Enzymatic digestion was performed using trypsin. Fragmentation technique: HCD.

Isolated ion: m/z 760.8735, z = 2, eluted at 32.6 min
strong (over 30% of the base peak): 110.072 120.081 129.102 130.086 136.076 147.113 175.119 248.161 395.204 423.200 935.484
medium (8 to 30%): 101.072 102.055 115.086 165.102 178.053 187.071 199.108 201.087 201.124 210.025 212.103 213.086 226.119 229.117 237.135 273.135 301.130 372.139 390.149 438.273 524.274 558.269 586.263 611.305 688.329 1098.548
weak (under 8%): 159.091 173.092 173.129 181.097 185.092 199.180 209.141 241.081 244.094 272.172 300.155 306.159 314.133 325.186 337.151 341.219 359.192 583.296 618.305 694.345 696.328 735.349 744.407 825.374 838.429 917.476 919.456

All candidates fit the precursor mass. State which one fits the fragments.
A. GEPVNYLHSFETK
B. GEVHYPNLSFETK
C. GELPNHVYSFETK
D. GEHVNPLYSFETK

Candidate B.

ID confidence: 99%
Assigned peaks: 147.113 is y1, 248.161 is y2, 524.274 is y4, 611.305 is y5, 838.429 is y7, 935.484 is y8, 1098.548 is y9, 618.305 is y10^2+, 187.071 is b2, 423.200 is b4, 586.263 is b5, 129.102 is y1-H2O, 130.086 is y1-NH3, 359.192 is y3-H2O, 917.476 is y8-H2O, 395.204 is a4, 558.269 is a5, 173.129 is internal LS-CO, 201.124 is internal LS, 209.141 is internal VH-CO, 212.103 is internal PN, 229.117 is internal EV, 237.135 is internal VH, 273.135 is internal HY-CO, 301.130 is internal HY, 325.186 is internal PNL, 688.329 is internal PNLSFE, 102.055 is imm. E, 110.072 is imm. H, 120.081 is imm. F, 136.076 is imm. Y